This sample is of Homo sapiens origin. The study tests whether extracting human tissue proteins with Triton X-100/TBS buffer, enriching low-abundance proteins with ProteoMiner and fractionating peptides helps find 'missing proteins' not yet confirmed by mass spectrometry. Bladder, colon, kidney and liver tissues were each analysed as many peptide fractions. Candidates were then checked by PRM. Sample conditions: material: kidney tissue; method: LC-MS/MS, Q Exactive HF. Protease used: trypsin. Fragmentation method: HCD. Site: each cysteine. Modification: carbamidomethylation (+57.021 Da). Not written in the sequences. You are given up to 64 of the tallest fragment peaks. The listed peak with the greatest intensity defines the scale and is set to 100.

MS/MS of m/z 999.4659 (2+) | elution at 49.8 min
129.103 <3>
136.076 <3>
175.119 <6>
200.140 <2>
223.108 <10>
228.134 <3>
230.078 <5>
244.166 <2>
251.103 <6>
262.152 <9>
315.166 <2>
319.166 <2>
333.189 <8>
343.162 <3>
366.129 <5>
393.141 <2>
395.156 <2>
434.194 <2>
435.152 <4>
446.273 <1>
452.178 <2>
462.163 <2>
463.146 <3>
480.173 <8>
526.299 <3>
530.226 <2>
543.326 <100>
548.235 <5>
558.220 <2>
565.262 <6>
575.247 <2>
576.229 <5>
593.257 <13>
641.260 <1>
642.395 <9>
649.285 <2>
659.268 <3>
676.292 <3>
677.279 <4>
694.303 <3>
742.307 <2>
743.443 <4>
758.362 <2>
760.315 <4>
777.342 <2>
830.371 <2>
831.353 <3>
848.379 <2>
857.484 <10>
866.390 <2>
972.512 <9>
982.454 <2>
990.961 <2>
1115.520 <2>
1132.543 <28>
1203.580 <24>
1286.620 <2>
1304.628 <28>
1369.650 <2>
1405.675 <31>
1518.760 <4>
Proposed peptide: SYDNLTTACDNTVPLASR
Posterior probability: 0.99
Not ruled out: nothing close
Formula: C82H132N24O32S
Matched intensity: 89%
From protein: Phosphatidylinositol-3,5-bisphosphate 3-phosphatase MTMR3 (MTMR3, Q13615)
Residues: 613-630
Observed mass: 1996.917 Da
Order not fixed by the main ion series: S1-Y2
Fragment annotation: 543.33 = y5; 1405.68 = y13; 1304.63 = y12; 1132.54 = y10; 1203.58 = y11; 593.26 = b5; 857.48 = y8; 223.11 = a2; 262.15 = y2; 642.40 = y6; 972.51 = y9; 333.19 = y3; 480.17 = b4; 175.12 = y1; 251.10 = b2; 565.26 = a5; 576.23 = b5-NH3; 230.08 = int DN; 366.13 = b3; 1518.76 = y14; 743.44 = y7; 677.28 = b6-NH3; 343.16 = int DNL; 526.30 = y5-NH3; 694.30 = b6; 676.29 = b6-H2O; 136.08 = immonium Y; 228.13 = int NL; 463.15 = b4-NH3; 393.14 = int YDN; 990.96 = precursor-NH3^2; 1115.52 = y10-NH3; 1286.62 = y12-H2O; 575.25 = b5-H2O; 200.14 = int NL-CO; 777.34 = b7-H2O; 848.38 = b8-H2O; 315.17 = int NTV; 866.39 = b8; 452.18 = a4; 462.16 = b4-H2O; 446.27 = y4